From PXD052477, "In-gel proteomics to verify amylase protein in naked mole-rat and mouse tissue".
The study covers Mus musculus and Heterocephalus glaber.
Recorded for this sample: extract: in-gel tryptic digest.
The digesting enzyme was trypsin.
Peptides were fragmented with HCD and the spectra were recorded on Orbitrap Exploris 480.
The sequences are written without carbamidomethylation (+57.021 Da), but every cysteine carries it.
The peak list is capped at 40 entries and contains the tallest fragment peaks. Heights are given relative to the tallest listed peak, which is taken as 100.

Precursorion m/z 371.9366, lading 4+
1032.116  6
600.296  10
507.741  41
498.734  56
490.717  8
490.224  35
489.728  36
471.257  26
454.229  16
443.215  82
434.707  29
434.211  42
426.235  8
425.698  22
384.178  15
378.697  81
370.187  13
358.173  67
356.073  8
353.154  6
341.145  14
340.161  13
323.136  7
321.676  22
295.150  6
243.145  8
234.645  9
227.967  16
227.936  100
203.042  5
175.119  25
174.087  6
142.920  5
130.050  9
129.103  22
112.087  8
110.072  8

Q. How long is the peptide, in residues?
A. It contains 12 residues.

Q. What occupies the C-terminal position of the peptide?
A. Arginine (R)

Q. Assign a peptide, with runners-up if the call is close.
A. KNDLEENSSHRR
Match confidence: 99%
Next best: -

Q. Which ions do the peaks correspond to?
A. immonium H = 110.072 | immonium R-NH3 = 112.087 | y_1 = 175.119 | y_3++ = 234.645 | b_2 = 243.145 | y_5++ = 321.676 | b_3-H2O = 340.161 | b_3-NH3 = 341.145 | b_3 = 358.173 | y_6-NH3++ = 370.187 | y_6++ = 378.697 | y_7-H2O++ = 434.211 | y_7-NH3++ = 434.707 | y_7++ = 443.215 | b_4-NH3 = 454.229 | b_4 = 471.257 | y_8-H2O++ = 498.734 | y_8++ = 507.741 | b_5 = 600.296

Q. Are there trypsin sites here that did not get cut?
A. 2 in total, after K1 and R11.

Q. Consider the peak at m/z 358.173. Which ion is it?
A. At m/z 358.173 the ion is b_3, which denotes the first 3 residues (KND), charge 1+.

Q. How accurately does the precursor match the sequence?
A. The calculated m/z equals 371.9355; accordingly, the error equals +3.0 ppm.

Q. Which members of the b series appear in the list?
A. b2, b3, b4 and b5.